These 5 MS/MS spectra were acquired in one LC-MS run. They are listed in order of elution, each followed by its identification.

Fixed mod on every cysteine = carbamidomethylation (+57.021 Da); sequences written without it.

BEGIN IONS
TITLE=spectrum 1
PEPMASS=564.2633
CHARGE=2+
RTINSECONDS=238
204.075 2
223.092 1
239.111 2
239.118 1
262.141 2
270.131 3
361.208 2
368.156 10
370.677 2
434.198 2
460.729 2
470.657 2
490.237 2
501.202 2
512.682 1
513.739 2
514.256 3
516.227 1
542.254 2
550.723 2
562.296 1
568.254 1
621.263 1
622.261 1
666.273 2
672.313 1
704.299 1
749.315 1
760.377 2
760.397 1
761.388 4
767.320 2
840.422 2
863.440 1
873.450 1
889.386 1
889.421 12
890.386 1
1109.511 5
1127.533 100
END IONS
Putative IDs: {"THEAQAEVDK": 0.90}
Molecular formula: C46H74N14O19 | Monoisotopic mass: 1126.5255 Da | Error: -11.9 ppm | Backbone bonds with an ion: 5 of 9 | From protein: Outer membrane chaperone Skp (OmpH) (Amuc_0405, B2UND1) | Protein positions: 41-50
Annotation:
* 889.421 = y8
* 368.156 = b3
* 513.739 = y9^2
* 262.141 = y2
* 760.377 = y7
* 361.208 = y3
* 767.320 = b7
* 239.111 = b2
* 672.313 = y6-NH3
* 749.315 = b7-H2O
* 621.263 = b6-NH3

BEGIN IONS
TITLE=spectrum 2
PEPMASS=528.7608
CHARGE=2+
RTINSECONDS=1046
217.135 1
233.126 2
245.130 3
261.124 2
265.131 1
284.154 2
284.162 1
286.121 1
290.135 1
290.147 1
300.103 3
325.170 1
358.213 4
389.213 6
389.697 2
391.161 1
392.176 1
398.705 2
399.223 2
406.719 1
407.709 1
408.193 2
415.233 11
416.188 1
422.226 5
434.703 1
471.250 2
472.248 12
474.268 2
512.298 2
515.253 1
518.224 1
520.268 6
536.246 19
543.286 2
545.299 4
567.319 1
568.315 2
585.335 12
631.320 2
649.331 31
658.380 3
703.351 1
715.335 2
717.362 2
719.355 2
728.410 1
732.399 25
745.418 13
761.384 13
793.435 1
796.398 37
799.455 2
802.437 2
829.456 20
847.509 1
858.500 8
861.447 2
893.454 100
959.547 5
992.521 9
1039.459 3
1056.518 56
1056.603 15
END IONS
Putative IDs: {"YPFLM(ox)VDR": 0.99}
Molecular formula: C49H73N11O13S | Monoisotopic mass: 1055.5110 Da | Error: -3.7 ppm | Backbone bonds with an ion: 6 of 7 | From protein: Multifunctional fusion protein (lpxC, B2UNL5) | Protein positions: 311-318
Annotation:
* 893.454 = y7
* 1056.518 = precursor
* 796.398 = y6
* 649.331 = y5
* 732.399 = y6-CH4SO
* 829.456 = y7-CH4SO
* 536.246 = y4
* 472.248 = y4-CH4SO
* 585.335 = y5-CH4SO
* 389.213 = y3
* 358.213 = PFL internal
* 245.130 = PF internal
* 261.124 = b2
* 389.697 = y6-H2O^2
* 408.193 = b3
* 398.705 = y6^2
* 631.320 = y5-H2O
* 233.126 = a2
* 325.170 = y5^2
* 217.135 = PF-CO internal
* 290.147 = y2
Likely co-fragmented peptide: PTISLALGER/2 at m/z 528.80, with b4 399.223, y4 474.268, y5 545.299, y7 745.418, y8 858.500, y9 959.547

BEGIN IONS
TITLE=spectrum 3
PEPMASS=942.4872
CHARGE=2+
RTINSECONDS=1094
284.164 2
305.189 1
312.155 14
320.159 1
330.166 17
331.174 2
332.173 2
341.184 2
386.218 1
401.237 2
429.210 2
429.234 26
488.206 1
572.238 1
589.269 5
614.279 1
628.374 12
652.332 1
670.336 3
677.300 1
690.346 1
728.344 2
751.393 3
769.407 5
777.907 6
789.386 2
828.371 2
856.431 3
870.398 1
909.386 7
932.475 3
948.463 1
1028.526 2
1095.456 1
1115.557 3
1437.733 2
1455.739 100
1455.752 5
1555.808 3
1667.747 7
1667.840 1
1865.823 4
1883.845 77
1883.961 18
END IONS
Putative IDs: {"DTLVPGSVSGEDVPLTAAR": 0.90}
Molecular formula: C80H134N22O30 | Monoisotopic mass: 1882.9636 Da | Error: -2.0 ppm | Backbone bonds with an ion: 6 of 18 | From protein: 4-hydroxy-3-methylbut-2-en-1-yl diphosphate synthase (flavodoxin) (ispG, B2UKT9) | Protein positions: 426-444
Annotation:
* 1455.739 = y15
* 429.234 = b4
* 1883.961 = precursor
* 330.166 = b3
* 312.155 = b3-H2O
* 628.374 = y6
* 777.907 = y16^2
* 769.407 = b8
* 751.393 = b8-H2O
* 1115.557 = y11
* 670.336 = b7
* 856.431 = b9
* 401.237 = a4
* 1437.733 = y15-H2O
* 1028.526 = y10
* 652.332 = b7-H2O

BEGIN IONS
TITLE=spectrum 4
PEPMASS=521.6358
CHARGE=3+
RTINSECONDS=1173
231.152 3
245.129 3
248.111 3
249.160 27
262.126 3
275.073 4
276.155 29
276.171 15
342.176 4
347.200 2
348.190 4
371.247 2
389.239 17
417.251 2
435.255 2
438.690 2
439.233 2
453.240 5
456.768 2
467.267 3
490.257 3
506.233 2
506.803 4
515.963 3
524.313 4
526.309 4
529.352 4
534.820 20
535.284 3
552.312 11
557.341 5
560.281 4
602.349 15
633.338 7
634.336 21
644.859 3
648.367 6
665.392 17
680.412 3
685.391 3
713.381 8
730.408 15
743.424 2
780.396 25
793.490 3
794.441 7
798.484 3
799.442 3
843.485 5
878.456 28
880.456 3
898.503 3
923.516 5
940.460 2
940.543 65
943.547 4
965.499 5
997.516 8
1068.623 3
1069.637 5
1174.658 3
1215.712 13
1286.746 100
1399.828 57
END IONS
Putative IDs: {"YLAFKPIQNVLEK": 0.99}
Molecular formula: C75H119N17O19 | Monoisotopic mass: 1561.8868 Da | Error: -0.8 ppm | Backbone bonds with an ion: 10 of 12 | From protein: ATP synthase subunit b (atpF, B2UNX8) | Protein positions: 40-52
Annotation:
* 1286.746 = y11
* 940.543 = y8
* 1399.828 = y12
* 276.155 = y2
* 249.160 = a2
* 534.820 = y9^2
* 665.392 = PIQNVL internal
* 389.239 = y3
* 730.408 = y6
* 276.171 = FK internal
* 602.349 = y5
* 1215.712 = y10
* 552.312 = PIQNV internal
* 713.381 = y6-NH3
* 843.485 = y7
* 923.516 = y8-NH3
* 526.309 = y9-NH3^2
* 943.547 = b8-H2O
* 342.176 = QNV internal
* 348.190 = b3
* 515.963 = precursor-NH3^3
* 1174.658 = b10
* 417.251 = b7^2

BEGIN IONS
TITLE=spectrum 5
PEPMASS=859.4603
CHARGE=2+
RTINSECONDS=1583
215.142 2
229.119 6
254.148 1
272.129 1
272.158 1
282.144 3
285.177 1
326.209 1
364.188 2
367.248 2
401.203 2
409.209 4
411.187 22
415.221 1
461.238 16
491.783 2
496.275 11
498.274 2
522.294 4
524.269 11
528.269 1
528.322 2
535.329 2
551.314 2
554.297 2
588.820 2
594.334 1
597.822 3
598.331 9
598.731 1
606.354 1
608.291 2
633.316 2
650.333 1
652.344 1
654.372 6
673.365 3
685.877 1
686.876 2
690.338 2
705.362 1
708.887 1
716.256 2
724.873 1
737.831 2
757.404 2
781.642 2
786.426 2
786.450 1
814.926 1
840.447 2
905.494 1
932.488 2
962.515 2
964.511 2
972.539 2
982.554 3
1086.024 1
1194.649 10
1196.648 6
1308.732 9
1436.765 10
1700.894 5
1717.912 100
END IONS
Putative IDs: {"(pyro)-QAVEIPDPVIFLEHK": 0.90}
Molecular formula: C81H124N18O23 | Monoisotopic mass: 1716.9087 Da | Error: -1.5 ppm | Backbone bonds with an ion: 6 of 14 | From protein: Transketolase central region (Amuc_0886, B2UQI4) | Protein positions: 156-170
Annotation:
* 1717.912 = precursor
* 411.187 = b4
* 524.269 = b5
* 496.275 = a5
* 1194.649 = y10
* 1436.765 = y12
* 654.372 = y11^2
* 409.209 = PDPV internal
* 522.294 = PDPVI internal
* 982.554 = y8
* 673.365 = y5
* 282.144 = b3
* 597.822 = y10^2
* 491.783 = y8^2
* 588.820 = y10-H2O^2
* 932.488 = b9
* 786.450 = y6
* 254.148 = a3

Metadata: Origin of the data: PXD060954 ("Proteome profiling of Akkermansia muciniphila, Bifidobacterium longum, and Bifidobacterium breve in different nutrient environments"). organism=Akkermansia muciniphila ATCC BAA-835. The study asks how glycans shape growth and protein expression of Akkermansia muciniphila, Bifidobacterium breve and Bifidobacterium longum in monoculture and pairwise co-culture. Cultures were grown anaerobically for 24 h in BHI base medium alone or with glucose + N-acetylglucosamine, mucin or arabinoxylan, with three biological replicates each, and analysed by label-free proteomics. Sample details: strain: ATCC BAA-835; treatment: monoculture; medium: BHI base medium; material: cell pellet; time: 24 h. Protein cleavage by trypsin. Instrument for these spectra: timsTOF Pro.